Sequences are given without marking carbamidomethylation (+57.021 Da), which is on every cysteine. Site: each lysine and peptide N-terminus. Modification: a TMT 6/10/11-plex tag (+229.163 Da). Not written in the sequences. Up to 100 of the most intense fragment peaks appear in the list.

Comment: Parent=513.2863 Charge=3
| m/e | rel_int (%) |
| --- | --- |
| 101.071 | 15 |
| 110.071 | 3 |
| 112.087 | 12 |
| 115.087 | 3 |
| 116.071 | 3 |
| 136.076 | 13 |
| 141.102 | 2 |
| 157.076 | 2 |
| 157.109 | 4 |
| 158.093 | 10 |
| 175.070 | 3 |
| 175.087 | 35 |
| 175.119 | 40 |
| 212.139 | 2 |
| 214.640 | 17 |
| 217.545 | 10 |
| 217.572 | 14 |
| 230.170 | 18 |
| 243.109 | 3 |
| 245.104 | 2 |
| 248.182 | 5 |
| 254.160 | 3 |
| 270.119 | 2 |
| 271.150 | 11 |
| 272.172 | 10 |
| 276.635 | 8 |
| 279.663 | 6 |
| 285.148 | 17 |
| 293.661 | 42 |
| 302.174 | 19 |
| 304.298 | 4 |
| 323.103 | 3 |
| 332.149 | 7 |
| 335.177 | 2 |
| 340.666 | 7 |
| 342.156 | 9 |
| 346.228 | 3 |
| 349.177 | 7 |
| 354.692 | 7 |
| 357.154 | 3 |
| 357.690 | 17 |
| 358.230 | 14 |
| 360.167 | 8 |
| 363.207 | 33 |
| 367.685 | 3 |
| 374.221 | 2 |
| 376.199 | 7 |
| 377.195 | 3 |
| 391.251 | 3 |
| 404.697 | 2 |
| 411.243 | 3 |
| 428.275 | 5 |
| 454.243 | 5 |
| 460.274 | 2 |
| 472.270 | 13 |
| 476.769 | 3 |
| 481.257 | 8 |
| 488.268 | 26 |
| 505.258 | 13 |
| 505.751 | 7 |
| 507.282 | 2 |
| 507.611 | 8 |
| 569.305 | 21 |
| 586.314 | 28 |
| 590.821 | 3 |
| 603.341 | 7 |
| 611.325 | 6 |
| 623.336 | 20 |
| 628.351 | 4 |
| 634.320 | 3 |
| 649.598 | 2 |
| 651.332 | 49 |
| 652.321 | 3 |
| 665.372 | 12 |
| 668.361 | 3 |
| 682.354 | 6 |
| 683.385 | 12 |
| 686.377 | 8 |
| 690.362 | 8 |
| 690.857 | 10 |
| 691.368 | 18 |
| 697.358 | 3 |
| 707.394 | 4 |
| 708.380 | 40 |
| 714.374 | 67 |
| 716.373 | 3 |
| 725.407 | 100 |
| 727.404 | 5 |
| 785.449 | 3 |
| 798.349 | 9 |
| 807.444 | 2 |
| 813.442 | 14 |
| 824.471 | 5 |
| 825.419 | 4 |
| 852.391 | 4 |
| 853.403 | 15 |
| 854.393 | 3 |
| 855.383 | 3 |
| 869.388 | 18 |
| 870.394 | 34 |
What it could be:
* QNNQVPAERPR: high
Modifications: only the fixed ones | Chemical formula: C61[13C]4H109N22[15N]O20 | Calculated monoisotopic mass: 1536.8324 Da | Precursor error: +3.0 ppm | Explained intensity: 45% | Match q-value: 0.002 | Protein: Small ribosomal subunit protein mS29 (Dap3, A0A0G2K264) | Location: 34-44 | Neutral mass: 1536.837 Da | Peptide ends: one end was not made by the enzyme | Order not shown by the fragments: A7-E8
Peak identities:
- 175.119: y1
- 272.172: y2
- 428.275: y3
- 214.640: y3++
- 628.351: y5
- 725.407: y6
- 363.207: y6++
- 824.471: y7
- 476.769: y8++
- 358.230: b1
- 472.270: b2
- 586.314: b3
- 714.374: b4
- 813.442: b5
- 157.109: y1-H2O
- 158.093: y1-NH3
- 254.160: y2-H2O
- 411.243: y3-NH3
- 611.325: y5-NH3
- 707.394: y6-H2O
- 708.380: y6-NH3
- 354.692: y6-NH3++
- 807.444: y7-NH3
- 686.377: a4
- 785.449: a5
- 507.282: prec-H2O+++
- 507.611: prec-NH3+++
- 357.154: int NNQ
- 454.243: int PAER
- 101.071: Q immonium
- 112.087: R-NH3 immonium
- 230.170: intact tag

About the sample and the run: Species: Rattus norvegicus. Conditions of this sample: material: adenohypophysis; multiplexed conditions: negative control and GnRH (gonadorelin) treated. Protein cleavage by trypsin. Acquisition: HCD on Q Exactive HF.